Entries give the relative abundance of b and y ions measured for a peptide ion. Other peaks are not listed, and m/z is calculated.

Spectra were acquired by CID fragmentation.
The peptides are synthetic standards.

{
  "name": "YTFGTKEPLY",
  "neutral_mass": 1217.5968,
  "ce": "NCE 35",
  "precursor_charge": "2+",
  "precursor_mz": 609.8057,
  "mz": [182.081,265.118,295.165,349.679,392.218,412.187,414.200,462.727,469.208,477.750,519.269,521.261,528.274,570.256,649.356,698.351,750.403,807.425,827.393,924.446,954.493,1037.530,1055.541],
  "intensity": [188,360,68,1,276,27,16,143,4,335,734,64,119,117,251,57,199,512,330,52,1000,651,42],
  "annotation": ["y1","b2","y2","b6²⁺","y3","b3","b7²⁺","b8²⁺","b4","y8²⁺","b9²⁺","y4","y9²⁺","b5","y5","b6","y6","y7","b7","b8","y8","b9","y9"]
}

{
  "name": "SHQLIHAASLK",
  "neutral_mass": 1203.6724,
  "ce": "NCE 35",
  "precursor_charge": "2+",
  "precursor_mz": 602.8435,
  "mz": [225.098,245.155,260.197,290.166,347.229,353.157,358.696,370.227,394.214,418.266,429.733,466.241,473.249,489.303,490.798,529.791,559.327,579.325,626.362,716.384,739.446,787.421,852.530,858.458,945.490,980.589,1058.574],
  "intensity": [684,10,43,5,109,367,17,8,30,120,69,293,88,317,100,68,186,317,586,145,552,105,742,174,89,1000,74],
  "annotation": ["b2","y5²⁺","y2","b5²⁺","y3","b3","b6²⁺","y7²⁺","b7²⁺","y4","b8²⁺","b4","b9²⁺","y5","y9²⁺","b10²⁺","y10²⁺","b5","y6","b6","y7","b7","y8","b8","b9","y9","b10"]
}

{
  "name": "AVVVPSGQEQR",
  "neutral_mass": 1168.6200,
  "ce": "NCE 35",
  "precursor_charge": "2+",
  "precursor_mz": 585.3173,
  "mz": [171.113,175.119,270.181,303.178,309.154,352.670,369.250,401.196,432.220,450.730,466.302,500.265,553.334,560.279,610.356,617.300,704.332,738.414,801.385,867.457,900.453,995.516,999.522,1098.590],
  "intensity": [26,3,281,8,1,1,305,120,9,121,14,81,16,6,2,15,22,7,1000,10,96,6,29,1],
  "annotation": ["b2","y1","b3","y2","y5²⁺","y6²⁺","b4","y7²⁺","y3","y8²⁺","b5","y9²⁺","b6","y4","b7","y5","y6","b8","y7","b9","y8","b10","y9","y10"]
}

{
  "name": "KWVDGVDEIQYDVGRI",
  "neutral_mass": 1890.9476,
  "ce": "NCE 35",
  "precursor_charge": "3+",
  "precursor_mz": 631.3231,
  "mz": [207.629,222.650,280.164,288.203,315.182,343.187,345.224,361.695,400.701,414.250,425.725,444.293,465.222,482.267,521.764,529.277,546.788,559.320,585.793,586.298,604.301,653.836,667.325,682.346,685.367,722.383,724.838,739.860,774.372,789.394,800.394,802.883,850.442,880.934,929.436,963.526,1042.520,1092.568,1170.579,1207.595,1306.664,1333.642,1363.685,1448.669,1478.712,1577.781],
  "intensity": [2,2,3,45,7,16,323,167,20,50,134,244,118,92,393,59,27,525,757,757,73,69,338,15,171,871,274,38,383,11,49,70,444,1000,378,28,253,8,85,14,1,1,2,2,1,1],
  "annotation": ["b3²⁺","y4²⁺","y5²⁺","y2","b2","b6²⁺","y3","y6²⁺","b7²⁺","b3","y7²⁺","y4","b8²⁺","y8²⁺","b9²⁺","b4","y9²⁺","y5","b10²⁺","b5","y10²⁺","y11²⁺","b11²⁺","y12²⁺","b6","y6","b12²⁺","y13²⁺","b13²⁺","y14²⁺","b7","b14²⁺","y7","b15²⁺","b8","y8","b9","y9","b10","y10","y11","b11","y12","b12","y13","y14"]
}